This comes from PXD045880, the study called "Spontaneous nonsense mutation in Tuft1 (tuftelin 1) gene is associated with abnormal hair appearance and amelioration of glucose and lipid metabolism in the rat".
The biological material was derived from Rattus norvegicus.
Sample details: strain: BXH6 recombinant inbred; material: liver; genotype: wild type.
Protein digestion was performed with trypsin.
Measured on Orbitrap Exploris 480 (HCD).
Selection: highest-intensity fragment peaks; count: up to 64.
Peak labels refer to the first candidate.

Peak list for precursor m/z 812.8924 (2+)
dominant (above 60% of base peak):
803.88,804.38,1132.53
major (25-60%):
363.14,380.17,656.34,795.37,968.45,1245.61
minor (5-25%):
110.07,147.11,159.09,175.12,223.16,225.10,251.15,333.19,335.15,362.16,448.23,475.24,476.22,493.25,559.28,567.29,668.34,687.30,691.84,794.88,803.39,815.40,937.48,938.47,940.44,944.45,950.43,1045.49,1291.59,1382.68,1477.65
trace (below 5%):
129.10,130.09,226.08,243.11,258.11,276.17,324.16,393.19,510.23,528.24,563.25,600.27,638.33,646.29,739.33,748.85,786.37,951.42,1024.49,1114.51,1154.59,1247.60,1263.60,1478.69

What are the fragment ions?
[(1132.53, "y9"), (804.38, "prec-NH3++"), (803.88, "prec-H2O++"), (1245.61, "y10"), (380.17, "b3"), (363.14, "b3-NH3"), (691.84, "y11++"), (1045.49, "y8"), (362.16, "b3-H2O"), (476.22, "b4-NH3"), (110.07, "H immonium"), (815.40, "y6"), (944.45, "y7"), (1382.68, "y11"), (493.25, "b4"), (251.15, "int(HI)"), (223.16, "int(HI-CO)"), (225.10, "b2-H2O"), (668.34, "y5"), (567.29, "y4"), (175.12, "y1"), (475.24, "b4-H2O"), (563.25, "b5-NH3"), (1114.51, "y9-H2O"), (276.17, "y2"), (226.08, "b2-NH3"), (243.11, "b2")]

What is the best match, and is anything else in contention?
QNHISTEFTYQTR (99%)